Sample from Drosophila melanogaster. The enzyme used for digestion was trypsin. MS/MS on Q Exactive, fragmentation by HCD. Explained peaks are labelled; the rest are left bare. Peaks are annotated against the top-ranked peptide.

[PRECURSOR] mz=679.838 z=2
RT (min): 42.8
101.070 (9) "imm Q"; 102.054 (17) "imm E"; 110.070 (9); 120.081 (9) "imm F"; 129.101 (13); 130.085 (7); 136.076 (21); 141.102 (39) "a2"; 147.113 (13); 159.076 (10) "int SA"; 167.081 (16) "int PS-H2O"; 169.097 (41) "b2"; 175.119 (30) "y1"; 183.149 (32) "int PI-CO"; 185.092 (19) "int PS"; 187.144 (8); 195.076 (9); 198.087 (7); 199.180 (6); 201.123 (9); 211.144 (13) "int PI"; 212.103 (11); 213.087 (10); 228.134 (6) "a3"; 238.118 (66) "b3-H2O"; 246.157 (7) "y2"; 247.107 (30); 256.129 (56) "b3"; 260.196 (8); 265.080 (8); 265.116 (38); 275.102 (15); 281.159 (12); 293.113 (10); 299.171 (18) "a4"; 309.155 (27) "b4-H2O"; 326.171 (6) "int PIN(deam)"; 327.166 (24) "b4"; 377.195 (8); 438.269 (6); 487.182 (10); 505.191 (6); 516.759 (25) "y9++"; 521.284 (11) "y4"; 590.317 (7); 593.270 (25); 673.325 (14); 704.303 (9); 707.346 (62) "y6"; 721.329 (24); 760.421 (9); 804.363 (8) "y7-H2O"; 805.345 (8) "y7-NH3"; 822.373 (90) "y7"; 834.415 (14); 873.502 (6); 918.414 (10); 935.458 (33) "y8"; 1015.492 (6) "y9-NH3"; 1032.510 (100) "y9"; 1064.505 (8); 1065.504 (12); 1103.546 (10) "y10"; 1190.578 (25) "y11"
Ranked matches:
#1 APSAPIN(deam)GEQFAR (0.99)
Molecular formula: C59H91N17O20
Monoisotopic mass: 1357.6626 Da
Matched intensity: 67%
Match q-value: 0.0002
Observed mass: 1357.661 Da